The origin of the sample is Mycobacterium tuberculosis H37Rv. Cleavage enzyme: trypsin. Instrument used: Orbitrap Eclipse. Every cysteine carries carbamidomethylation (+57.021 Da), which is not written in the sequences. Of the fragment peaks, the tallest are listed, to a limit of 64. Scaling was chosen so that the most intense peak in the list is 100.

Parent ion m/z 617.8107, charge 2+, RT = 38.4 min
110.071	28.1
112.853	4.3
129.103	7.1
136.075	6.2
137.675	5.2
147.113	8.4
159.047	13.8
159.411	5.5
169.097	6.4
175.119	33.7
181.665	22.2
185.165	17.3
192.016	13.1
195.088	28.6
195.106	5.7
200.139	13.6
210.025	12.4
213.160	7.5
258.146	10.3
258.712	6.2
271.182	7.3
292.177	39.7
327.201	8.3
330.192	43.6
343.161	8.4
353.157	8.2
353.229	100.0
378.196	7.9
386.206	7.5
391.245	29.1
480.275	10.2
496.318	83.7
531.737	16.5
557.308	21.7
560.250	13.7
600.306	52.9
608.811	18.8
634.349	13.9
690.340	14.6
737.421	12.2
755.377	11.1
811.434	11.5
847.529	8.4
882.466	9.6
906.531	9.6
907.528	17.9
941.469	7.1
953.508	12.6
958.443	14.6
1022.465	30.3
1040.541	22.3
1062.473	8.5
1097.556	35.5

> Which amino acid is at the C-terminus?
Arginine, R.

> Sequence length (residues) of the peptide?
It contains 12 residues.

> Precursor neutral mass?
Computed: 1233.607 Da. Method: (m/z − 1.00728) × 2.

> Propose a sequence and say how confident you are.
HGSAAGTLTTYR
How sure: almost certain, 99%

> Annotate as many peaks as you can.
175.119 (y1); 811.434 (y7); 882.466 (y8); 953.508 (y9); 1040.541 (y10); 1097.556 (y11); 195.088 (b2); 353.157 (b4); 608.811 (p-H2O++); 110.071 (imm. H); 136.075 (imm. Y)